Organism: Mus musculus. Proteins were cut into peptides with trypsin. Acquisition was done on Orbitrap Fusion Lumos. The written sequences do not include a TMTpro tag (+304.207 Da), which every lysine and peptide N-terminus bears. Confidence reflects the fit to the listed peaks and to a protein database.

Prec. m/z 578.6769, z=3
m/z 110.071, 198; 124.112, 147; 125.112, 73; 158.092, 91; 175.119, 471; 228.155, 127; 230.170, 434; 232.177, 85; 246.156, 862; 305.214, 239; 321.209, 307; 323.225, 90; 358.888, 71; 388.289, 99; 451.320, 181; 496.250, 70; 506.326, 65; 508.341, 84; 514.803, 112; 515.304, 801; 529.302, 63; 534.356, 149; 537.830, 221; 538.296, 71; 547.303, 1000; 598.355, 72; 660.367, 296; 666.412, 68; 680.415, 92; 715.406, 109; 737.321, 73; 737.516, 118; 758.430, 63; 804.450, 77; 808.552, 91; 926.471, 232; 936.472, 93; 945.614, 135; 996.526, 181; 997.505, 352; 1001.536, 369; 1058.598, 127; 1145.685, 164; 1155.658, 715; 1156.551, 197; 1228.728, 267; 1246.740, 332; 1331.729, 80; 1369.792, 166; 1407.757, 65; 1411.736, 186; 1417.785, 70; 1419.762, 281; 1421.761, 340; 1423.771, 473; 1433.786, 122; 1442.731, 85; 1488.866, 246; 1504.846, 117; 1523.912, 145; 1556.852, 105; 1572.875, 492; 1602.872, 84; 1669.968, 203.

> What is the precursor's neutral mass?
A neutral mass of 1733.009 Da follows from (m/z − 1.00728) × 3.

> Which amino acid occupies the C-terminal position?
Arginine [R].

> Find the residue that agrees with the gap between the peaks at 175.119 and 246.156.
Observed 71.037, residue mass 71.037, matched to alanine (A).

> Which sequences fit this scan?
KAHEATLEAR
Confidence in the match: 0.99

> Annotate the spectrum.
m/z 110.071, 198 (H immonium); 124.112, 147 (?); 125.112, 73 (?); 158.092, 91 (y1-NH3); 175.119, 471 (y1); 228.155, 127 (?); 230.170, 434 (?); 232.177, 85 (?); 246.156, 862 (y2); 305.214, 239 (intact tag); 321.209, 307 (?); 323.225, 90 (?); 358.888, 71 (?); 388.289, 99 (?); 451.320, 181 (?); 496.250, 70 (?); 506.326, 65 (?); 508.341, 84 (?); 514.803, 112 (?); 515.304, 801 (?); 529.302, 63 (?); 534.356, 149 (?); 537.830, 221 (b4^2); 538.296, 71 (?); 547.303, 1000 (?); 598.355, 72 (?); 660.367, 296 (y6); 666.412, 68 (?); 680.415, 92 (b7^2); 715.406, 109 (?); 737.321, 73 (?); 737.516, 118 (b1); 758.430, 63 (?); 804.450, 77 (?); 808.552, 91 (b2); 926.471, 232 (y8); 936.472, 93 (?); 945.614, 135 (b3); 996.526, 181 (?); 997.505, 352 (y9); 1001.536, 369 (?); 1058.598, 127 (?); 1145.685, 164 (b5); 1155.658, 715 (?); 1156.551, 197 (?); 1228.728, 267 (b6-H2O); 1246.740, 332 (b6); 1331.729, 80 (?); 1369.792, 166 (?); 1407.757, 65 (?); 1411.736, 186 (?); 1417.785, 70 (?); 1419.762, 281 (?); 1421.761, 340 (?); 1423.771, 473 (?); 1433.786, 122 (?); 1442.731, 85 (?); 1488.866, 246 (b8); 1504.846, 117 (?); 1523.912, 145 (?); 1556.852, 105 (?); 1572.875, 492 (?); 1602.872, 84 (?); 1669.968, 203 (?).

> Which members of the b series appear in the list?
b1, b2, b3, b4, b5, b6, b7 and b8.

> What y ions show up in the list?
y1, y2, y6, y8 and y9.

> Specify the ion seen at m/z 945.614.
The peak at m/z 945.614 is assigned to b3, which represents the first 3 residues (KAH), charge 1+.

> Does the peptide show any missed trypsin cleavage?
1 found, after K1.